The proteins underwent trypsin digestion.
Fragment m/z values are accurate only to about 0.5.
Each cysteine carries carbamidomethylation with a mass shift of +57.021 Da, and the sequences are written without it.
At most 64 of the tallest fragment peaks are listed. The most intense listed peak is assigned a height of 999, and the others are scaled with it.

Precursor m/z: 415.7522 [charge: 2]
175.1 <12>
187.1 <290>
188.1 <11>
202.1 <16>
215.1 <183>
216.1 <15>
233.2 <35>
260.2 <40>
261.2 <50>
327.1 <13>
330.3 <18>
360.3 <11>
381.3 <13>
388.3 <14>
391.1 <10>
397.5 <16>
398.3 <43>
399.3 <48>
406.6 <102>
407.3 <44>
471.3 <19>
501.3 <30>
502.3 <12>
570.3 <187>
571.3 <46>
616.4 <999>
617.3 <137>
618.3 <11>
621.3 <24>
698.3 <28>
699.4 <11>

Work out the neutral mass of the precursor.
It is 829.490 Da, since (m/z − 1.00728) × 2 gives that value.

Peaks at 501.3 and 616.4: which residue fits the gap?
The observed gap, 115.1, agrees with the residue mass of aspartate (D), 115.0.

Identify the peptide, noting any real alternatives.
#1 TIDLQLK [0.95]

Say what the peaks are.
616.4 is y5; 187.1 is a2; 215.1 is b2; 617.3 is y5 isotope; 406.6 is p-H2O++; 571.3 is b5; 260.2 is y2; 501.3 is y4; 502.3 is y4 isotope